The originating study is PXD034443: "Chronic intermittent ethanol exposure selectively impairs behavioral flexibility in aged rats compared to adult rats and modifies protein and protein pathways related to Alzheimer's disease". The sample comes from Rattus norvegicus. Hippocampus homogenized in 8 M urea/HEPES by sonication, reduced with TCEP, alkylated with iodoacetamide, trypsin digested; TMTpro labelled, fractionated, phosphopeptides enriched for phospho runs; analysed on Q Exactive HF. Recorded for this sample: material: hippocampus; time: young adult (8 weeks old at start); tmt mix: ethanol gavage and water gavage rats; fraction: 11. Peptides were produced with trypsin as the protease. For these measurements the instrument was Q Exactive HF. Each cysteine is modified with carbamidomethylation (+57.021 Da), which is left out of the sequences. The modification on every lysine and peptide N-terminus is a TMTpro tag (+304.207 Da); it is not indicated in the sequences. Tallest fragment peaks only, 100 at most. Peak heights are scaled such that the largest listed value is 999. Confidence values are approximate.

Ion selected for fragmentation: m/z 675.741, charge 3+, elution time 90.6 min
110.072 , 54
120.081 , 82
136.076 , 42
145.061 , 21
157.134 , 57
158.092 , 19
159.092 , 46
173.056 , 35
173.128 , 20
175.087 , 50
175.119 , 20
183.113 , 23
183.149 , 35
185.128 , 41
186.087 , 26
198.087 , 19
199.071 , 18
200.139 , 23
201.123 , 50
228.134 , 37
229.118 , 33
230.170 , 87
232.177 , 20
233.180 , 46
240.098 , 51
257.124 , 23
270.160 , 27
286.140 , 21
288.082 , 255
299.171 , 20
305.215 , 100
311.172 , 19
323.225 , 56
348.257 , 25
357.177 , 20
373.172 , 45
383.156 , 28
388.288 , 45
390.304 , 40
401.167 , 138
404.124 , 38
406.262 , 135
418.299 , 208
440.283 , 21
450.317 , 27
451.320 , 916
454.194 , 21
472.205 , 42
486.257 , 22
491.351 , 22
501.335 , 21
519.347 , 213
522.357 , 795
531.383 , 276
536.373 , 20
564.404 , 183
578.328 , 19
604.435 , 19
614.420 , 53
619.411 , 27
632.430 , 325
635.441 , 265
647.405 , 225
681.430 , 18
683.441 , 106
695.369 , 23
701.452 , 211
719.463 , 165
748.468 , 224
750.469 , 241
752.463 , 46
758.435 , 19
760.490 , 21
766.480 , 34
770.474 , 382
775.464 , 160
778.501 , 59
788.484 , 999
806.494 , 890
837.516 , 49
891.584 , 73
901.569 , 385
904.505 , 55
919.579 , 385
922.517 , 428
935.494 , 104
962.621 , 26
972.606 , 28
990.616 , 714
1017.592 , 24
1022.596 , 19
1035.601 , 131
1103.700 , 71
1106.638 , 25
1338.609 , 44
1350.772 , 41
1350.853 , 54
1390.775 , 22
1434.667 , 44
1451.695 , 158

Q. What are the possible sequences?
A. ILTSSLALN[+0.9840]GDLAK
Reliability: 98%

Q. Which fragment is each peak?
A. [(145.061, "internal-N[+0.9840]G-CO"), (157.134, "internal-LA-CO"), (173.056, "internal-N[+0.9840]G"), (173.128, "internal-SL-CO"), (183.113, "internal-SL-H2O"), (185.128, "internal-LA"), (201.123, "internal-SL"), (229.118, "internal-LN[+0.9840]"), (286.140, "internal-LN[+0.9840]G"), (288.082, "internal-N[+0.9840]GD"), (305.215, "intact tag"), (357.177, "internal-ALN[+0.9840]G"), (390.304, "a1"), (401.167, "internal-LN[+0.9840]GD"), (418.299, "b1"), (451.320, "y1"), (522.357, "y2"), (531.383, "b2"), (604.435, "a3"), (614.420, "b3-H2O"), (632.430, "b3"), (635.441, "y3"), (701.452, "b4-H2O"), (719.463, "b4"), (750.469, "y4"), (778.501, "a5"), (788.484, "b5-H2O"), (806.494, "b5"), (891.584, "a6"), (901.569, "b6-H2O"), (904.505, "y6-H2O"), (919.579, "b6"), (922.517, "y6"), (962.621, "a7"), (972.606, "b7-H2O"), (990.616, "b7"), (1017.592, "y7-H2O"), (1035.601, "y7"), (1103.700, "b8"), (1106.638, "y8"), (1390.775, "b11")]

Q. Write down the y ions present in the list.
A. y1, y2, y3, y4, y6, y7 and y8.

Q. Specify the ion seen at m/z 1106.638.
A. Peak at m/z 1106.638, assigned y8: the last 8 residues (ALNGDLAK), charge 1+.

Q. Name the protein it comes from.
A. Tankyrase 1 binding protein 1 (Tnks1bp1, D3ZF26), residues 238 to 251.